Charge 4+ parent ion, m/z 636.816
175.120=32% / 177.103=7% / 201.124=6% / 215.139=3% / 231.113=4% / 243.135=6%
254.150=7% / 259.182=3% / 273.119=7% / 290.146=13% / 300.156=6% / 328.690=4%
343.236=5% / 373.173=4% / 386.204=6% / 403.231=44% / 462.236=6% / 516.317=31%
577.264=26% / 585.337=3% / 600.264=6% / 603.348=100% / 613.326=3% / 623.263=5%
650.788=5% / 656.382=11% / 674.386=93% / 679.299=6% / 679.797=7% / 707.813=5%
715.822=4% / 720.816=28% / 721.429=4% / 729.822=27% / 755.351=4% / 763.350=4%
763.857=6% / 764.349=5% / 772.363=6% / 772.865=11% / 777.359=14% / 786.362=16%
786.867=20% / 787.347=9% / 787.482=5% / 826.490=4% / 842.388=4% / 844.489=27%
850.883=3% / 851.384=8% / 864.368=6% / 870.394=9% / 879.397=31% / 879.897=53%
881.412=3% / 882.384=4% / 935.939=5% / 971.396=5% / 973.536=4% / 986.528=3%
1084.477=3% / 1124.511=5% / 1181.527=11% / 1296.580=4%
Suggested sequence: GFKEDPLC(+57.02)HDTGTLEGLASLLDR
Confidence: 0.99
Modifications: carbamidomethylation on C8
Elemental formula: C109H174N30O38S
Bond coverage: 15 of 22
Protein match: Serine aminopeptidase S33 domain-containing protein (FUG_LOCUS512000, A0A4E9EKP0)
Protein positions: 240-262
Order not shown by the fragments: G1-E4, P6-D10
Peak labels:
y1: 175.120
a2: 177.103
internal SL: 201.124
internal TL: 215.139
internal LE: 243.135
y2-17: 273.119
y2: 290.146
internal LEG: 300.156
y6-18^2+: 328.690
internal KED: 373.173
y3-17: 386.204
y3: 403.231
b4: 462.236
y4: 516.317
b5: 577.264
y5-18: 585.337
b10^2+: 600.264
y5: 603.348
internal PLC(+57.02)HD: 623.263
b11^2+: 650.788
y6: 674.386
b12^2+: 679.299
b12^2+ M+1: 679.797
b13-18^2+: 720.816
b13^2+: 729.822
b14-18^2+: 777.359
b14^2+: 786.362
b14^2+ M+1: 786.867
y8: 844.489
b15^2+: 850.883
b16-18^2+: 870.394
b16^2+: 879.397
b16^2+ M+1: 879.897
b17^2+: 935.939
y9: 973.536

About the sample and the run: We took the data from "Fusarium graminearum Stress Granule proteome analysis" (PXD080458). Sample species: Fusarium graminearum. Sample conditions: extract: stress granule-enriched fraction. For digestion, trypsin was used. Analysis was carried out on Q Exactive.